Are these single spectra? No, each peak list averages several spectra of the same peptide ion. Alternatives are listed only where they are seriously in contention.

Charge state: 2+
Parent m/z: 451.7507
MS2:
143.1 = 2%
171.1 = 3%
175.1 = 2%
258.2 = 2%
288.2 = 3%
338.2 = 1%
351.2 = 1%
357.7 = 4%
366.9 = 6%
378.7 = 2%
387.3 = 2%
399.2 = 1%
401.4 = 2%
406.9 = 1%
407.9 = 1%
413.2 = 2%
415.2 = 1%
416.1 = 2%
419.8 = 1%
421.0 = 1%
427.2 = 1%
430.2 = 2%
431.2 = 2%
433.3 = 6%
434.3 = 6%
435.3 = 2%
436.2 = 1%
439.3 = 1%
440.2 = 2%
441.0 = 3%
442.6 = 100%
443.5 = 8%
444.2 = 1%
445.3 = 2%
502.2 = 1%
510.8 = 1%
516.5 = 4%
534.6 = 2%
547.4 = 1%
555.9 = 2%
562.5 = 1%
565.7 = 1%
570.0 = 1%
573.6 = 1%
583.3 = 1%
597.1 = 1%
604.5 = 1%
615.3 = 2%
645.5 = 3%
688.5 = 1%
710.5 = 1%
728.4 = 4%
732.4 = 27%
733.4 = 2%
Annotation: 143.1 [a2+] | 171.1 [b2+] | 175.1 [y1+] | 288.2 [y2+] | 357.7 [y6-H2O++] | 366.9 [y6++] | 442.6 [precursor-H2O++] | 645.5 [y5+] | 728.4 [b7+] | 732.4 [y6+] | 733.4 [y6+ 13C]
Top candidate: GLSEDLIR (confidence 0.99)
Calculated monoisotopic mass: 901.4869 Da; Share of listed intensity explained: 66%; Protein's organism: Schizosaccharomyces pombe; Order not fixed by the main ion series: G1-L2, E4-L6

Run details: Source species: Schizosaccharomyces pombe. How were the ions fragmented? By CID. Fragments were measured at unit resolution, so match them within 0.5 m/z.